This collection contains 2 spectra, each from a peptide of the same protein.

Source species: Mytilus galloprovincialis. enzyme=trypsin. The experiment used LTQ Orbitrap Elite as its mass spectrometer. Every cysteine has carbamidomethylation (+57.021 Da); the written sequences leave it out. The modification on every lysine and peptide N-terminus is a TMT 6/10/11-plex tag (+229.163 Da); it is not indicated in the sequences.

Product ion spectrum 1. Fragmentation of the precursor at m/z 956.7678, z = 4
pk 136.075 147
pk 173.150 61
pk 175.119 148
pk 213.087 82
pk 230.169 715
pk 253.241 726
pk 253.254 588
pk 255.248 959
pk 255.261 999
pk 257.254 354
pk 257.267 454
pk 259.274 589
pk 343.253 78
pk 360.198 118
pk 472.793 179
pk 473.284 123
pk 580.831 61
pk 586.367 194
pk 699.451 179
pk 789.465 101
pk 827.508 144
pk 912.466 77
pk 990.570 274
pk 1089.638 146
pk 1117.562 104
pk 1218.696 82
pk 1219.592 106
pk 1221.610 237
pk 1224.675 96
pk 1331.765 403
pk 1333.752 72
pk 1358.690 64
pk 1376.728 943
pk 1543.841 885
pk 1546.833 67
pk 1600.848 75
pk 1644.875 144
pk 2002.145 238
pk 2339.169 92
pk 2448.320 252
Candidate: LEKDSETDPSFDKTPDLEVYQILIQGR - confident, 99%
Labelled peaks: y(1) = 175.119 | y(3) = 360.198 | y(4) = 473.284 | y(5) = 586.367 | y(6) = 699.451 | y(7) = 827.508 | y(8) = 990.570 | y(9) = 1089.638 | y(11) = 1331.765 | y(13) = 1543.841 | y(15) = 2002.145 | y(19) = 2448.320 | y(19)(2+) = 1224.675 | b(1) = 343.253 | b(4)(2+) = 472.793 | b(6)(2+) = 580.831 | b(8) = 1376.728 | internal DP = 213.087 | imm. Y = 136.075 | intact tag = 230.169

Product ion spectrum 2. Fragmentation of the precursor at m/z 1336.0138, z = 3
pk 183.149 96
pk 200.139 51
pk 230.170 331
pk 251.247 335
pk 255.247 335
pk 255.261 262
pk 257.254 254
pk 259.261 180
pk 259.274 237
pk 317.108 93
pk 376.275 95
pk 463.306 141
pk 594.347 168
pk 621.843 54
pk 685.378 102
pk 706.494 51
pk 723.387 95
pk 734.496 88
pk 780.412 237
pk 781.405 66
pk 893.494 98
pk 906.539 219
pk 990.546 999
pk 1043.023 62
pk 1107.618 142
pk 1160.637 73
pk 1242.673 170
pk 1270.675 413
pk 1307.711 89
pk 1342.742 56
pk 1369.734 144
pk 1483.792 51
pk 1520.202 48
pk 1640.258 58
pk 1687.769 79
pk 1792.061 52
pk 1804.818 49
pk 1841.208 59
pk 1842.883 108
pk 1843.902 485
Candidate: FKGDNSYVGTSNDIQVVGDEDFGIPLGEMSK - confident, 99%
Labelled peaks: y(1) = 376.275 | y(2) = 463.306 | y(3) = 594.347 | y(4) = 723.387 | y(5) = 780.412 | y(6) = 893.494 | y(7) = 990.546 | y(9) = 1160.637 | y(10) = 1307.711 | b(2) = 734.496 | b(4) = 906.539 | b(6) = 1107.618 | b(7) = 1270.675 | b(8) = 1369.734 | b(8)(2+) = 685.378 | b(13) = 1843.902 | b(15)(2+) = 1043.023 | a(2) = 706.494 | internal DNS = 317.108 | intact tag = 230.170

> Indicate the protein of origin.
ZP domain-containing protein (MGAL_10B052630, A0A8B6FDI6).

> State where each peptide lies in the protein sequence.
LEKDSETDPSFDKTPDLEVYQILIQGR (76-102), FKGDNSYVGTSNDIQVVGDEDFGIPLGEMSK (369-399).

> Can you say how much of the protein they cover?
Coverage 10% (58/566 residues).